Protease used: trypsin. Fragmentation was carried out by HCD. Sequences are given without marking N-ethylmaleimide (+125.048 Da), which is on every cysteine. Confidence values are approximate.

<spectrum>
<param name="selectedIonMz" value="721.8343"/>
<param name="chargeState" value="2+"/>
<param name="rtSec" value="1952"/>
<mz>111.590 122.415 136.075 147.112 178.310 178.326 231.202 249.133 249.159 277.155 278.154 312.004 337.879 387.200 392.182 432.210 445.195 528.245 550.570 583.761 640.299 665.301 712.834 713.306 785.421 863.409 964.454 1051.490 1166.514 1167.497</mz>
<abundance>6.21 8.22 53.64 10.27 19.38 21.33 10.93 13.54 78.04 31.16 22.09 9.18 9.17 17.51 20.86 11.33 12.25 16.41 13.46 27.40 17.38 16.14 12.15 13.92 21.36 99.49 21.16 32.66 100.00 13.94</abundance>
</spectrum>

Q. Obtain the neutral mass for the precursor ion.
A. That works out to 1441.654 Da: (m/z − 1.00728) × 2.

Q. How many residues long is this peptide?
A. A total of 12 residues.

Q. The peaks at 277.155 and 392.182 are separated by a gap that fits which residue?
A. For a gap of 115.027, the match is aspartate (D), with residue mass 115.027.

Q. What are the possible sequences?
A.
  YLDSTPTHSYMK, 0.99

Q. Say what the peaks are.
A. imm(Y) 136.075 | y1 147.112 | a2 249.159 | b2 277.155 | y2 278.154 | b3 392.182 | y7(2+) 432.210 | y4 528.245 | y10(2+) 583.761 | y11(2+) 640.299 | y5 665.301 | precursor-H2O(2+) 712.834 | y7 863.409 | y8 964.454 | y9 1051.490 | y10 1166.514

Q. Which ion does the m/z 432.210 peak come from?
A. The peak at m/z 432.210 belongs to y7(2+), i.e. the last 7 residues (PTHSYMK), charge 2+.

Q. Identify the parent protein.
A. RHTO0S09e05226g1_1 (RHTO0S_09e05226g, A0A061B9F3, Rhodotorula toruloides), residues 386 to 397; it is shared, with other genes numbering 3.

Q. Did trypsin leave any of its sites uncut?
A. None.